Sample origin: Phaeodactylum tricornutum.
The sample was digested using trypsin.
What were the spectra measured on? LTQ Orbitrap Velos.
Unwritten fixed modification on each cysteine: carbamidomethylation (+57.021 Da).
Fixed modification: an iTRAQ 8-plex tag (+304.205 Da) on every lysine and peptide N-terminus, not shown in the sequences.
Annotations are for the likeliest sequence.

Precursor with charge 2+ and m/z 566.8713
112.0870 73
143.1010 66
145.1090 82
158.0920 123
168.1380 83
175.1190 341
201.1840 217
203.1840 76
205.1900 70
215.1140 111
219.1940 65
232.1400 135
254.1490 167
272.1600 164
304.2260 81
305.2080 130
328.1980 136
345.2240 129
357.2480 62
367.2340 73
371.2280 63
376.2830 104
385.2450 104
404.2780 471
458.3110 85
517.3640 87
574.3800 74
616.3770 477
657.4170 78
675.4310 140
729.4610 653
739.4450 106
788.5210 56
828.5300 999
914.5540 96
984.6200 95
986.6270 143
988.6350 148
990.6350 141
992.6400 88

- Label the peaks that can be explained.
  {"175.1190": "y1 +R", "232.1400": "y2 +G", "345.2240": "y3 +L", "458.3110": "y4 +L", "616.3770": "y6 +GT", "729.4610": "y7 +I", "404.2780": "b1 +V", "517.3640": "b2 +I", "574.3800": "b3 +G", "675.4310": "b4 +T", "788.5210": "b5 +L", "158.0920": "y1-NH3", "215.1140": "y2-NH3", "328.1980": "y3-NH3", "657.4170": "b4-H2O", "376.2830": "a1", "254.1490": "internal-IGT-H2O", "272.1600": "internal-IGT", "385.2450": "internal-IGTL", "112.0870": "immonium R-NH3"}

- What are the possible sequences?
  VIGTLLGR, almost certain